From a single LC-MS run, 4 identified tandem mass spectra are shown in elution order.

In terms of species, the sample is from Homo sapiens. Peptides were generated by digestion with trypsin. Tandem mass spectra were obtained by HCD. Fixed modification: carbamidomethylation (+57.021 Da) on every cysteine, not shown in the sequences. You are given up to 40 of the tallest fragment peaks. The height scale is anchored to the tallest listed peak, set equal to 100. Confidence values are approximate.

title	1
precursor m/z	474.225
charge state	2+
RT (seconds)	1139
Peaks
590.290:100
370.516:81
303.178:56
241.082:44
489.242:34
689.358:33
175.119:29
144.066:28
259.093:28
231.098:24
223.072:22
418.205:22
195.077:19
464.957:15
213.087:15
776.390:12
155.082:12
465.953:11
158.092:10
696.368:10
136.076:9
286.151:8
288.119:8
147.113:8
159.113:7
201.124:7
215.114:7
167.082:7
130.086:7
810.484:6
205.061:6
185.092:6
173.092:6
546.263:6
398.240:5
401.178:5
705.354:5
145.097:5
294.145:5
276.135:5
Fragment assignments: 175.119 y1 +R; 303.178 y3 +AG; 418.205 y4 +D; 489.242 y5 +A; 590.290 y6 +T; 689.358 y7 +V; 776.390 y8 +S; 259.093 b2 +(ac)-ES; 158.092 y1-NH3; 215.114 y2-NH3; 286.151 y3-NH3; 401.178 y4-NH3; 241.082 b2-H2O; 144.066 a1; 231.098 a2; 145.097 internal-TA-CO; 155.082 internal-TA-H2O; 173.092 internal-TA; 201.124 internal-VT; 288.119 internal-TAD
Peptide: (ac)-ESVTADAGR
How sure: very high
Modified residues: acetylation on the N-terminus; Chemical formula: C37H62N12O17; Share of listed intensity explained: 65%

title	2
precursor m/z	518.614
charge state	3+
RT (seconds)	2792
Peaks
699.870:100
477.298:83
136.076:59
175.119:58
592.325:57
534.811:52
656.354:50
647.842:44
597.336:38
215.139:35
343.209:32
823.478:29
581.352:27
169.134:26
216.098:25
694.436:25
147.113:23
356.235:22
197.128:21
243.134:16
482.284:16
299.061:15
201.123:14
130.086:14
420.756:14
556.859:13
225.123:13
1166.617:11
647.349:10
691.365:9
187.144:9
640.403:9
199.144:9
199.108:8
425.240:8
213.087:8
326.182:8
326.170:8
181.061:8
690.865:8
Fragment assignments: 175.119 y1 +R; 343.209 y3 +PA; 356.235 y6²⁺ +IVR; 420.756 y7²⁺ +E; 477.298 y8²⁺ +L; 534.811 y9²⁺ +D; 592.325 y10²⁺ +D; 656.354 y11²⁺ +Q; 699.870 y12²⁺ +S; 243.134 b2 +(ac)-LS; 326.182 y3-NH3; 482.284 y4-NH3; 581.352 y5-NH3; 694.436 y6-NH3; 823.478 y7-NH3; 1166.617 y10-NH3; 647.349 y11-H2O²⁺; 647.842 y11-NH3²⁺; 690.865 y12-H2O²⁺; 225.123 b2-H2O; 215.139 a2; 216.098 internal-SQ; 691.365 y12-H2O²⁺+i
Peptide: (ac)-LSQDDLEIVRPAR
How sure: very high
Modified residues: acetylation on the N-terminus; Chemical formula: C66H112N20O23; Share of listed intensity explained: 72%

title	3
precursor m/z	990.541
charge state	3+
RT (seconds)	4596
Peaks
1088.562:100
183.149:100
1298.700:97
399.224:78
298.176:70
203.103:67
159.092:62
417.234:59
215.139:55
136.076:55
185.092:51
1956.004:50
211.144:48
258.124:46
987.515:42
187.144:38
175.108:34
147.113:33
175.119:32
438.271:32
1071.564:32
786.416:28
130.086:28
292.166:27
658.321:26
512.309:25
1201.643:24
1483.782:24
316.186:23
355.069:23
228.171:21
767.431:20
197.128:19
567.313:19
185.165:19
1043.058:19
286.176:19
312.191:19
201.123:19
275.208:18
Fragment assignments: 147.113 y1 +K; 275.208 y2 +K; 438.271 y3 +Y; 567.313 y4 +E; 767.431 y6 +TV; 987.515 y8 +GY; 1088.562 y9 +T; 1201.643 y10 +I; 1298.700 y11 +P; 1483.782 y14 +GGA; 1956.004 y18; 203.103 b2 +TT; 316.186 b3 +I; 417.234 b4 +T; 130.086 y1-NH3; 185.092 b2-H2O; 298.176 b3-H2O; 399.224 b4-H2O; 512.309 b5-H2O; 175.108 a2; 183.149 internal-PL-CO; 187.144 internal-TI-CO; 197.128 internal-TI-H2O; 201.123 internal-TV; 211.144 internal-PL; 215.139 internal-TI; 228.171 internal-VK; 258.124 internal-AW; 286.176 internal-TIA; 292.166 internal-YK; 312.191 internal-PIT; 136.076 Y immonium; 159.092 W immonium
Peptide: TTITIAWVKPLFDGGAPITGYTVEYKK
How sure: very high
Modified residues: none; Chemical formula: C141H217N31O39; Share of listed intensity explained: 89%

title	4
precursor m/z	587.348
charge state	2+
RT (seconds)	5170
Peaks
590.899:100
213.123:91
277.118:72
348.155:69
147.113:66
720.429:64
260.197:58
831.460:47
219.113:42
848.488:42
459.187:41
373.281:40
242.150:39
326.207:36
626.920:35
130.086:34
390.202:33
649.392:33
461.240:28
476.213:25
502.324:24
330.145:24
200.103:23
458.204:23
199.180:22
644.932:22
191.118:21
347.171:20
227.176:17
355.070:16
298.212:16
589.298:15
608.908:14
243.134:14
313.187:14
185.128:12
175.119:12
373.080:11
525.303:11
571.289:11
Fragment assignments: 147.113 y1 +K; 260.197 y2 +L; 373.281 y3 +L; 502.324 y4 +E; 649.392 y5 +F; 720.429 y6 +A; 848.488 y7 +Q; 213.123 b2 +(ac)-GL; 326.207 b3 +L; 525.303 b5 +QA; 130.086 y1-NH3; 831.460 y7-NH3; 185.128 a2; 298.212 a3; 191.118 internal-AF-CO; 199.180 internal-LL-CO; 200.103 internal-QA; 219.113 internal-AF; 227.176 internal-LL; 242.150 internal-LQ; 243.134 internal-EL; 277.118 internal-FE; 313.187 internal-LQA; 330.145 internal-AFE-H2O; 347.171 internal-QAF; 348.155 internal-AFE; 390.202 internal-FEL; 461.240 internal-AFEL; 476.213 internal-QAFE
Peptide: (ac)-GLLQAFELLK
How sure: very high
Modified residues: acetylation on the N-terminus; Chemical formula: C56H92N12O15; Share of listed intensity explained: 78%